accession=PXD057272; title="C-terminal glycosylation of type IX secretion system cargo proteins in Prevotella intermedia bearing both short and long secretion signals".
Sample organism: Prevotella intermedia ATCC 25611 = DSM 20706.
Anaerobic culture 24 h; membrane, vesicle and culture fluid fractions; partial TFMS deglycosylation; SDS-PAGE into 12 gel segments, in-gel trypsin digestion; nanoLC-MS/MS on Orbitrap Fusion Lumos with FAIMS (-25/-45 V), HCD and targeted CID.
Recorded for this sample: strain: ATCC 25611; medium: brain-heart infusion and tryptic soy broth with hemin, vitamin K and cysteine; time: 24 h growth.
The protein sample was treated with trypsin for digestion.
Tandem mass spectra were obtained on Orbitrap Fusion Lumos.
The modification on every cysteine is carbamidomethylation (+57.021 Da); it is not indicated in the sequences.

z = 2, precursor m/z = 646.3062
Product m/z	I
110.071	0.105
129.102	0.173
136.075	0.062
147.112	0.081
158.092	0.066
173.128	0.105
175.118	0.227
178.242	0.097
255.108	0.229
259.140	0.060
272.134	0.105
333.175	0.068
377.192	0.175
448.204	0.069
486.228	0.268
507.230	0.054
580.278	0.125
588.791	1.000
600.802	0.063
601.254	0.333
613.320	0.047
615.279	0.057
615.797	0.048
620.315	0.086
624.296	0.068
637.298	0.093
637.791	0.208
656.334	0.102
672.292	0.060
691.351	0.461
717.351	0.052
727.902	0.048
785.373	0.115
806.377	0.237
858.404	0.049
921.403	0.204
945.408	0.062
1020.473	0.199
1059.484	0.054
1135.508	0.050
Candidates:
  DRVDDALCATR, probability 0.99
Chemical formula: C50H86N18O20S
Monoisotopic mass: 1290.5986 Da
Intensity explained: 73%
Bonds covered: 9 of 10
Observed mass: 1290.598 Da
Residues the ladder does not order: A9-T10
Annotated peaks:
y_1: 175.118
y_4: 507.230
y_5: 620.315
y_6: 691.351
y_7: 806.377
y_8: 921.403
y_9: 1020.473
y_10(2+): 588.791
b_2: 272.134
b_4: 486.228
b_5: 601.254
b_6: 672.292
b_7: 785.373
b_8: 945.408
y_1-NH3: 158.092
y_2-NH3: 259.140
y_10-NH3(2+): 580.278
b_2-NH3: 255.108
p-H2O(2+): 637.298
p-NH3(2+): 637.791